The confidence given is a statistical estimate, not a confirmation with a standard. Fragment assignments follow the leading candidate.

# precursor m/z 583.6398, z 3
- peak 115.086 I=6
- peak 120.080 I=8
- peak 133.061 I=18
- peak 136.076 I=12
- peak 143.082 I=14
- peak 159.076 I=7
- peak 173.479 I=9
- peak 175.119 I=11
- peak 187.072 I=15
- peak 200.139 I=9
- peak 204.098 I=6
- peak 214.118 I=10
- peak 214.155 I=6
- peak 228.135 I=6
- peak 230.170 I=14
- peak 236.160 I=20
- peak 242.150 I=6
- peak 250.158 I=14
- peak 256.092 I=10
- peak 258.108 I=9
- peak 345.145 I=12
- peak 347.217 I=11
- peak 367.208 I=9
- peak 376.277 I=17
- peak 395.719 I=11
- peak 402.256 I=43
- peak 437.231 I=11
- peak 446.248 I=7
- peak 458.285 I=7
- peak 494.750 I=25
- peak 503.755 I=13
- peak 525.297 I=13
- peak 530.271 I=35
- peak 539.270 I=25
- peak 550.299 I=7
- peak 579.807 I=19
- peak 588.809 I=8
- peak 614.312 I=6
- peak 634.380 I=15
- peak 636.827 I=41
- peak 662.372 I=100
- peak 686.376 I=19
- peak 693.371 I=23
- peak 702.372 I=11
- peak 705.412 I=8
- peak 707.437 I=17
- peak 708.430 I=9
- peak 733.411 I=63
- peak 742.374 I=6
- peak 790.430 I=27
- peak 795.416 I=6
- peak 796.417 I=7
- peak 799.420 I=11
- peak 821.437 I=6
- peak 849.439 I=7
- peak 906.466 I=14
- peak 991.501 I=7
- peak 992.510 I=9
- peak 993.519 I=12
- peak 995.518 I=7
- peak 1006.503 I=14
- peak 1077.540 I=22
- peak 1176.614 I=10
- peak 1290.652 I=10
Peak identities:
133.061	y1+
204.098	y2+
402.256	b2+
662.372	b4+
733.411	b5+
790.430	b6+
1006.503	b8+
1077.540	b9+
1176.614	b10+
1290.652	b11+
187.072	y2-NH3+
258.108	y3-NH3+
634.380	a4+
705.412	a5+
214.118	internal-AAA
136.076	Y immonium
230.170	tag ion
What it could be:
1. [+229.1629]-ATPYAGTDAVNIAAAN: very strong, 99%
Mods: a TMT 6/10/11-plex tag on the N-terminus; Chemical formula: C73[13C]4H122N19[15N]O26; Calculated monoisotopic mass: 1747.8944 Da; Mass error: +1.8 ppm; Intensity explained: 41%; Observed mass: 1747.898 Da

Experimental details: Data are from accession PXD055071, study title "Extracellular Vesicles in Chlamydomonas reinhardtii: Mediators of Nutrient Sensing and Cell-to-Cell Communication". Source species: Chlamydomonas reinhardtii. The sample: material: extracellular vesicles from culture medium. Protein cleavage by trypsin. Note that the data were acquired on Orbitrap Fusion with HCD fragmentation.